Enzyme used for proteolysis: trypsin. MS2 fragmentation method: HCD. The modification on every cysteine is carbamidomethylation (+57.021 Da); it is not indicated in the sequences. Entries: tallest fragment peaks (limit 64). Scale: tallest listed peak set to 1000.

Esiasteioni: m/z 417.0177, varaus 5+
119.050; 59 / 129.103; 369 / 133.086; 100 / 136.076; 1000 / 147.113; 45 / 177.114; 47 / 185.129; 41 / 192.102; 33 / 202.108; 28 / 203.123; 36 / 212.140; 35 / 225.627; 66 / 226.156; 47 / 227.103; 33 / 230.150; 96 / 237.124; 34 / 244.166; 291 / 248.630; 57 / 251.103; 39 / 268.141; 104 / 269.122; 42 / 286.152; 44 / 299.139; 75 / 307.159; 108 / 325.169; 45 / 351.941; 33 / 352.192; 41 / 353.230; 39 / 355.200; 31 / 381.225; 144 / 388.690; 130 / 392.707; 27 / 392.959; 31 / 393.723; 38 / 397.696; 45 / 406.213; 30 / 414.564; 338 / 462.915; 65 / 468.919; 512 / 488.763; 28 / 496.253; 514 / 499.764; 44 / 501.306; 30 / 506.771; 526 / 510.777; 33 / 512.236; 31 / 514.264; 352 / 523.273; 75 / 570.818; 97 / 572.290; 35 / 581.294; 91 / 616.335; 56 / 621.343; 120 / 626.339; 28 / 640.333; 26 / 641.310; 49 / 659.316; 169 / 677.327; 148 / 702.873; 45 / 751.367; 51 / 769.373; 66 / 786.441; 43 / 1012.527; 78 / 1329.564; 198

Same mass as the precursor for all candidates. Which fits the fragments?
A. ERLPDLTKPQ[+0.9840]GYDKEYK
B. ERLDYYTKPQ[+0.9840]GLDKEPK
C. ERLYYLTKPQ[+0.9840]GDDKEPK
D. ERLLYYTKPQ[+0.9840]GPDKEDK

Best fit: B

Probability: 0.99
Fragment ions: 129.103 -> y1-H2O+ | 136.076 -> imm(Y) | 147.113 -> y1+ | 212.140 -> internal TK-H2O | 226.156 -> y2-H2O+ | 227.103 -> internal PQ[+0.9840] | 230.150 -> internal TK | 244.166 -> y2+ | 248.630 -> b4-H2O++ | 268.141 -> b2-H2O+ | 269.122 -> b2-NH3+ | 286.152 -> b2+ | 355.200 -> y3-H2O+ | 381.225 -> b3-H2O+ | 393.723 -> y7++ | 414.564 -> y11+++ | 468.919 -> y12+++ | 496.253 -> b4-H2O+ | 501.306 -> y4+ | 506.771 -> y9++ | 512.236 -> internal PQ[+0.9840]GLD | 514.264 -> b4+ | 523.273 -> y13+++ | 570.818 -> y10++ | 616.335 -> y5+ | 621.343 -> y11++ | 640.333 -> internal PQ[+0.9840]GLDK | 659.316 -> b5-H2O+ | 677.327 -> b5+ | 702.873 -> y12++ | 786.441 -> y7+ | 1012.527 -> y9+